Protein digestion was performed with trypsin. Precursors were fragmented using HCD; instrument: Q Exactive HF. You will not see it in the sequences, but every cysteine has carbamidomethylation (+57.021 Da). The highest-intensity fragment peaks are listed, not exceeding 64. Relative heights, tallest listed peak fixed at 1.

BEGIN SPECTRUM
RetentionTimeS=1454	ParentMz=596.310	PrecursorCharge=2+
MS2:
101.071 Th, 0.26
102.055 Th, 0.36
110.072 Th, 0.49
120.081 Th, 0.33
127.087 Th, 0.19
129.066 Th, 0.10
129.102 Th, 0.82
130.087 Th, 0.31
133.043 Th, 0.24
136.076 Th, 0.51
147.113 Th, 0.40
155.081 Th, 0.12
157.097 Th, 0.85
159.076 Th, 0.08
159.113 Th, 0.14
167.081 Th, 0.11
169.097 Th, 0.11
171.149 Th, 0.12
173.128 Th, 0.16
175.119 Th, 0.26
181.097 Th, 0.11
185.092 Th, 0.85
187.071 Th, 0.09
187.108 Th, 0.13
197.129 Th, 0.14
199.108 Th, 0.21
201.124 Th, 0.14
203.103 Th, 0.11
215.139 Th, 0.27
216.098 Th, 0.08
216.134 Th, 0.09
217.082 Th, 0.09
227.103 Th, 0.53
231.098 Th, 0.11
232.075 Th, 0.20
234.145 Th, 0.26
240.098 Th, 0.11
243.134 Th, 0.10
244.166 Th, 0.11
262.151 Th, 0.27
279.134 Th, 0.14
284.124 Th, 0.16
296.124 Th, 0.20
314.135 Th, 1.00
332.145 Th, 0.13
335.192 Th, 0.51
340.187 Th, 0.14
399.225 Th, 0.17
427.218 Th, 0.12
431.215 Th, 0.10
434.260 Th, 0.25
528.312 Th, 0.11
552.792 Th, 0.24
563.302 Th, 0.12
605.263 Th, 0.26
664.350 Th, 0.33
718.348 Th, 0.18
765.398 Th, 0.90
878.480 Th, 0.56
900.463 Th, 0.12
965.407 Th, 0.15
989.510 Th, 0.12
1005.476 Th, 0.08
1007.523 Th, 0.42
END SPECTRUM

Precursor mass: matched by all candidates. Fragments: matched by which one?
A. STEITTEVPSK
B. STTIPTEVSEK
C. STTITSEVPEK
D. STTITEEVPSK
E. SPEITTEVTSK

Select E (SPEITTEVTSK). Matched b and y ions stand at 4 for A, 2 for B, 2 for C, 3 for D and 13 for E.

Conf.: 99%
Ion assignments:
314.135 → b_3
765.398 → y_7
185.092 → b_2
157.097 → a_2
129.102 → y_1-H2O
878.480 → y_8
227.103 → internal PE
335.192 → y_3
1007.523 → y_9
147.113 → y_1
102.055 → imm(E)
664.350 → y_6
130.087 → y_1-NH3
215.139 → internal IT
234.145 → y_2
434.260 → y_4
552.792 → y_10 2+
199.108 → internal PE-CO
296.124 → b_3-H2O
399.225 → a_4
173.128 → internal VT-CO
201.124 → internal VT
197.129 → internal IT-H2O
340.187 → internal PEI
332.145 → internal TTE
563.302 → y_5
427.218 → b_4
989.510 → y_9-H2O
203.103 → internal TT
231.098 → internal TE
167.081 → b_2-H2O
243.134 → internal EI
431.215 → internal TTEV
216.134 → y_2-H2O